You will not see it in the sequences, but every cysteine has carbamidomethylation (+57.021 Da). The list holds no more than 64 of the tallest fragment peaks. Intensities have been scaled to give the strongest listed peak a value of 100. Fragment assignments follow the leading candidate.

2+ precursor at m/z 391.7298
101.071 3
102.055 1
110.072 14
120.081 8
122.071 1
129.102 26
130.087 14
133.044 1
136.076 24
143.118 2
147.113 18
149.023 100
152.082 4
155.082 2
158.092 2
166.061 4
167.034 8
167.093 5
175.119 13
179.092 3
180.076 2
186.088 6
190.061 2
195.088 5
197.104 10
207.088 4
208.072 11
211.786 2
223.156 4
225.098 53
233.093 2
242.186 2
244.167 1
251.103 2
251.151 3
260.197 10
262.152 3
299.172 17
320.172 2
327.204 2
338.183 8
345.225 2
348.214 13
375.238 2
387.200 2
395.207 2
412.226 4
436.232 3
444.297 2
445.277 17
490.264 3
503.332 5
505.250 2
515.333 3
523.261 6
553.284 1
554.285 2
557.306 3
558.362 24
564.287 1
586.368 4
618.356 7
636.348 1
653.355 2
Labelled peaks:
  147.113 y1
  260.197 y2
  445.277 y4
  558.362 y5
  348.214 y6++
  225.098 b2
  338.183 b3
  395.207 b4
  523.261 b5
  636.348 b6
  129.102 y1-H2O
  130.087 y1-NH3
  242.186 y2-H2O
  207.088 b2-H2O
  320.172 b3-H2O
  505.250 b5-H2O
  197.104 a2
  299.172 int(IGQ)
  436.232 int(HIGQ)
  101.071 Imm-Q
  110.072 Imm-H
Peptide candidates:
* SHIGQLK: 99%
Modified residues: none | Elemental formula: C34H59N11O10 | Calculated mass: 781.4446 Da | Precursor error: +0.5 ppm | Bond coverage: 6 of 6 | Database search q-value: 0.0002 | Precursor neutral mass: 781.445 Da | Residues whose order the peaks leave open: none

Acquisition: The sample comes from Clostridioides difficile 630. Recorded for this sample: strain: 630; material: spores; extract: total spore proteins, urea 8 M. The sample was digested using trypsin. Note that the data were acquired on Q Exactive HF with HCD fragmentation.